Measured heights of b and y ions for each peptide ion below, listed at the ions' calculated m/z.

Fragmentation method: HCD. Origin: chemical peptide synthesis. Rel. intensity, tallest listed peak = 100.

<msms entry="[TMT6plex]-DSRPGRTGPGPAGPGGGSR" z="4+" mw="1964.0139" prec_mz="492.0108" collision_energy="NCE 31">
<mass>175.119 265.638 294.148 294.669 345.197 404.221 433.215 460.251 479.258 530.268 540.949 568.631 587.290 597.641 658.327 689.353 718.384</mass>
<rel_int>3 12 3 9 45 3 9 3 6 9 100 3 9 3 3 18 3</rel_int>
<assignment>"y1" "y6²⁺" "y7²⁺" "b3²⁺" "b1" "b10³⁺" "y5" "b12³⁺" "b13³⁺" "y6" "y18³⁺" "b17³⁺" "y7" "b18³⁺" "y8" "y16²⁺" "b13²⁺"</assignment>
</msms>

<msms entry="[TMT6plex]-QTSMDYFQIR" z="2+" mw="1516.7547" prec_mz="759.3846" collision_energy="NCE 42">
<mass>175.119 288.203 358.229 416.262 459.276 546.308 563.330 677.349 726.393 792.376 841.420 955.439 972.461 1059.493 1102.508 1160.541 1230.566</mass>
<rel_int>79 15 49 8 16 31 8 10 68 100 5 21 3 4 5 5 2</rel_int>
<assignment>"y1" "y2" "b1" "y3" "b2" "b3" "y4" "b4" "y5" "b5" "y6" "b6" "y7" "y8" "b7" "y9" "b8"</assignment>
</msms>

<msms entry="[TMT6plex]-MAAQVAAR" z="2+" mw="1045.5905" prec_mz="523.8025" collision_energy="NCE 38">
<mass>175.119 246.156 317.193 361.211 416.262 432.248 503.285 615.357 631.344 686.394 730.412 801.449 872.486</mass>
<rel_int>100 6 7 21 7 14 20 14 76 31 39 34 18</rel_int>
<assignment>"y1" "y2" "y3" "b1" "y4" "b2" "b3" "y6" "b4" "y7" "b5" "b6" "b7"</assignment>
</msms>

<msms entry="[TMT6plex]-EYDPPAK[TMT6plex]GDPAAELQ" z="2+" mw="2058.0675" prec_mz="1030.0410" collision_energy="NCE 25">
<mass>147.076 359.213 522.276 628.330 630.355 637.303 711.893 716.380 800.425 835.943 900.464 957.006 1422.779 1431.752</mass>
<rel_int>1 4 3 12 3 100 4 41 3 4 12 17 20 3</rel_int>
<assignment>"y1" "b1" "b2" "y6" "b7²⁺" "b3" "y12²⁺" "b9²⁺" "b11²⁺" "b12²⁺" "b13²⁺" "b14²⁺" "y12" "b9"</assignment>
</msms>